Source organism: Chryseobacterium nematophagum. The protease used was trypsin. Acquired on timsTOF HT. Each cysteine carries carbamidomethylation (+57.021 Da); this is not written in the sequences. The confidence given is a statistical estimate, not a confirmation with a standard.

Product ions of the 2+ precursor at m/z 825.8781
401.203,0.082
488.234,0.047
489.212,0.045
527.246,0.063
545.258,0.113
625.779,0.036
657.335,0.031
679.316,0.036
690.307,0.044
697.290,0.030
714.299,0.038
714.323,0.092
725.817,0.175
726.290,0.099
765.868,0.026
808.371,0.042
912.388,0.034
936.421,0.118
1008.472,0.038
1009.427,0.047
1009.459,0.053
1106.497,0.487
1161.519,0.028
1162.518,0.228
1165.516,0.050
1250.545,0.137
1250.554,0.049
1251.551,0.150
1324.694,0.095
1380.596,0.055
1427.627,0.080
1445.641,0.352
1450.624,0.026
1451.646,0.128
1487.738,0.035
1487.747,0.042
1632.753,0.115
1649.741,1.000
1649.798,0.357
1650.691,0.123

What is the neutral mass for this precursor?
First m/z − 1.00728, then × 2: 1649.742 Da.

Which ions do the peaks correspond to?
726.290 y6, 912.388 y8, 1009.459 y9, 1106.497 y10, 1250.554 y12, 625.779 y12^2, 690.307 y13^2, 1450.624 y14, 725.817 y14^2, 401.203 b4, 488.234 b5, 545.258 b6, 527.246 b6-18, 808.371 b9-18

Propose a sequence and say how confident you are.
1. TVAESGPPSVM[+15.9949]CGSQK (prob. 99%)

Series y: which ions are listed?
y6, y8, y9, y10, y12, y13 and y14.

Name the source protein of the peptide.
Uncharacterized protein (D1632_01870, A0A3M7LDF6), residues 341 to 356.

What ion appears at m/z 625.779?
The ion observed at m/z 625.779 is y12^2. It represents the last 12 residues (SGPPSVMCGSQK), charge 2+.

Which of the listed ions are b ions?
b4, b5 and b6.